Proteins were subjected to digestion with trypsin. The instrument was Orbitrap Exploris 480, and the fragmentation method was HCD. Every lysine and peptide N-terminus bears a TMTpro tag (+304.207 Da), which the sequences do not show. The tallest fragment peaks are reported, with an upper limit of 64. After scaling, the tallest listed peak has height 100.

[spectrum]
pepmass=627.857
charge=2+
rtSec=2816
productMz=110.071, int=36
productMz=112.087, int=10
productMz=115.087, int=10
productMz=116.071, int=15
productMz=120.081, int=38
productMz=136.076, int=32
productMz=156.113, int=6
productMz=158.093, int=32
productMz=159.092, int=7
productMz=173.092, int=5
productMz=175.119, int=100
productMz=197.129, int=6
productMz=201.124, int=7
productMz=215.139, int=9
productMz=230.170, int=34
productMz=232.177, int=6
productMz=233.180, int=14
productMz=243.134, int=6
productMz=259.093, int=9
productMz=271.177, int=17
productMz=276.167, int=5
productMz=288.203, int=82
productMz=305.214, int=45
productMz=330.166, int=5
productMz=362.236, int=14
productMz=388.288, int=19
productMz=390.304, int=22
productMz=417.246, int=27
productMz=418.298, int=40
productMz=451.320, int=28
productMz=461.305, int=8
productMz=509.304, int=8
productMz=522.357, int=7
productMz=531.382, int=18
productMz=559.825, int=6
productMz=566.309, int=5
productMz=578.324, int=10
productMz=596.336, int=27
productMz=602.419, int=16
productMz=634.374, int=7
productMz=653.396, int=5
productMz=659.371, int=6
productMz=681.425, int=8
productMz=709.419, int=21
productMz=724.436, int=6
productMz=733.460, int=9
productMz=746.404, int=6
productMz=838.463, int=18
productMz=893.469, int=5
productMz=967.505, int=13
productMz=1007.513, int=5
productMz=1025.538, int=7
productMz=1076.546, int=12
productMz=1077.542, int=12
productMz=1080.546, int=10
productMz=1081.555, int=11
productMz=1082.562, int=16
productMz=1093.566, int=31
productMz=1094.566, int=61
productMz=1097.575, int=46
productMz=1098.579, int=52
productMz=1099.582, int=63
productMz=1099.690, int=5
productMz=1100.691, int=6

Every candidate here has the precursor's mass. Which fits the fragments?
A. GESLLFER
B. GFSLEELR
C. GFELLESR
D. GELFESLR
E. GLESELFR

B, that is, GFSLEELR. Matched fragment ions of the b and y series: 3 for A, 12 for B, 5 for C, 5 for D and 3 for E.

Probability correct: 99%
Peak annotations: 112.087 R-NH3 immonium; 120.081 F immonium; 158.093 y1-NH3+; 175.119 y1+; 271.177 y2-NH3+; 288.203 y2+; 305.214 tag ion; 330.166 internal SLE; 362.236 b1+; 417.246 y3+; 509.304 b2+; 578.324 b3-H2O+; 596.336 b3+; 659.371 y5+; 681.425 a4+; 709.419 b4+; 746.404 y6+; 838.463 b5+; 893.469 y7+; 967.505 b6+